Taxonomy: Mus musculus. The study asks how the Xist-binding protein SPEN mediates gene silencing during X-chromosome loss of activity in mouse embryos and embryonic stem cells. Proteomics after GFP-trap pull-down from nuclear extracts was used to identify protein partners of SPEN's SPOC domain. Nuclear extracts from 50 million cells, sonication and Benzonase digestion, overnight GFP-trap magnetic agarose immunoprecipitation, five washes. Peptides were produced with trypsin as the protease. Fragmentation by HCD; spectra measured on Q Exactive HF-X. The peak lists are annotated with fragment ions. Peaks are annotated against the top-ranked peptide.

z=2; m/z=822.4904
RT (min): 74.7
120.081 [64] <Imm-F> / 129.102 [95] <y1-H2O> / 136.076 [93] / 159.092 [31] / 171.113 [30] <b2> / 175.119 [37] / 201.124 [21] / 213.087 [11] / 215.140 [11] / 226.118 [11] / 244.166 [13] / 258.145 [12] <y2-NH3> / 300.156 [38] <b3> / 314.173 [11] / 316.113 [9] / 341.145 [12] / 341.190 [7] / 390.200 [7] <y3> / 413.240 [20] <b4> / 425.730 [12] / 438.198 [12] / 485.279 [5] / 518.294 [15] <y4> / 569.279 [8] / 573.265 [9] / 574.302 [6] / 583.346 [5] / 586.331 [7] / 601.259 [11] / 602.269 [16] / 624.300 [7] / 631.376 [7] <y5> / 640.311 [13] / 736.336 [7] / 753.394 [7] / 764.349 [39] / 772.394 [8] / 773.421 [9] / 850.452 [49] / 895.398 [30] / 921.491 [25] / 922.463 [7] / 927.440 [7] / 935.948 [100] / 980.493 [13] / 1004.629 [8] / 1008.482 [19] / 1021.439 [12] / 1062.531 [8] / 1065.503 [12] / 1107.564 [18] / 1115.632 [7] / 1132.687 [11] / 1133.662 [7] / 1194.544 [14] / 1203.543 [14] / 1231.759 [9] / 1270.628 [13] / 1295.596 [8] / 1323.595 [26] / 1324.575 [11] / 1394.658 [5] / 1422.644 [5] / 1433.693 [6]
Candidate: VAELVQFLLIKDQK [0.99]
Modifications: none; Theoretical neutral mass: 1642.9658 Da; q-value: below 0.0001; From protein: Non-structural maintenance of chromosomes element 3 homolog (Nsmce3, Q9CPR8); Protein positions: 63-76; Residues the ladder does not order: V1-A2, V5-L9, D12-K14